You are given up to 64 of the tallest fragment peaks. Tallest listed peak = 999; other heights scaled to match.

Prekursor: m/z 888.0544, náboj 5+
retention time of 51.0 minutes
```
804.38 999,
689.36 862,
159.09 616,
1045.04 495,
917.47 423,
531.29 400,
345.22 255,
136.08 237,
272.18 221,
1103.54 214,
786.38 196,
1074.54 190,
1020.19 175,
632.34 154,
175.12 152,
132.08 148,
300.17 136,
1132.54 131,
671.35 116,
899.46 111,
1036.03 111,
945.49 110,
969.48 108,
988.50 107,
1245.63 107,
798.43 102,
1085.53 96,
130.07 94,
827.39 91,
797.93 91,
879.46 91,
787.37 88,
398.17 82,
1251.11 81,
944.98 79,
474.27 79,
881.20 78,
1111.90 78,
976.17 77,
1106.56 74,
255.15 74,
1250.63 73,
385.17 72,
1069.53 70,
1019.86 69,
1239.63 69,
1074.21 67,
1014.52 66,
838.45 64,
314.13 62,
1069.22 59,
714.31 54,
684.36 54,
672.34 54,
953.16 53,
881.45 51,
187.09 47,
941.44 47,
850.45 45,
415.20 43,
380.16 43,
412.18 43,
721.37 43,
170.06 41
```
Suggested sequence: [Acetyl]-TTSASSHLNKGIKQVYMSLPQGEKVQAMYIWIDGTGEGLR
How sure: 99%
Other contenders: none
PTMs: acetylation on the N-terminus; Elemental formula: C195H311N53O61S2; Theoretical neutral mass: 4435.2304 Da; Precursor error: +1.2 ppm; Intensity explained: 83%; Bond coverage: 24 of 39; Protein match: Glutamine synthetase (GLUL, P15104); Residues: 2-41
Fragment annotation:
```
804.38 999 = y8,
689.36 862 = y7,
159.09 616 = Imm-W,
1045.04 495 = b19^2+,
917.47 423 = y9,
531.29 400 = y5,
345.22 255 = y3,
136.08 237 = Imm-Y,
272.18 221 = IW-CO internal,
1103.54 214 = y10,
786.38 196 = y8-H2O,
1074.54 190 = b29^3+ isotope,
1020.19 175 = b28^3+ isotope,
632.34 154 = y6,
175.12 152 = y1,
132.08 148 = n/a,
300.17 136 = IW internal,
1132.54 131 = n/a,
671.35 116 = y7-H2O,
899.46 111 = y9-H2O,
1036.03 111 = b19-H2O^2+,
945.49 110 = b17^2+ isotope,
969.48 108 = n/a,
988.50 107 = b18^2+,
1245.63 107 = n/a,
798.43 102 = b15^2+ isotope,
1085.53 96 = y10-H2O,
130.07 94 = n/a,
827.39 91 = b8,
797.93 91 = b15^2+,
879.46 91 = b16^2+,
787.37 88 = n/a,
398.17 82 = n/a,
1251.11 81 = n/a,
944.98 79 = b17^2+,
474.27 79 = y4,
881.20 78 = n/a,
1111.90 78 = b30^3+,
976.17 77 = b27^3+,
1106.56 74 = n/a,
255.15 74 = n/a,
1250.63 73 = b23^2+,
385.17 72 = b4-H2O,
1069.53 70 = b10,
1019.86 69 = b28^3+,
1239.63 69 = b12,
1074.21 67 = b29^3+,
1014.52 66 = n/a,
838.45 64 = n/a,
314.13 62 = b3-H2O,
1069.22 59 = n/a,
714.31 54 = b7,
684.36 54 = b13^2+,
672.34 54 = n/a,
953.16 53 = n/a,
881.45 51 = n/a,
187.09 47 = n/a,
941.44 47 = b9,
850.45 45 = n/a,
415.20 43 = WID internal,
380.16 43 = n/a,
412.18 43 = PQGE internal,
721.37 43 = n/a,
170.06 41 = n/a
```

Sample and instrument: organism=Homo sapiens. Protein cleavage by trypsin. Fragmentation technique: HCD.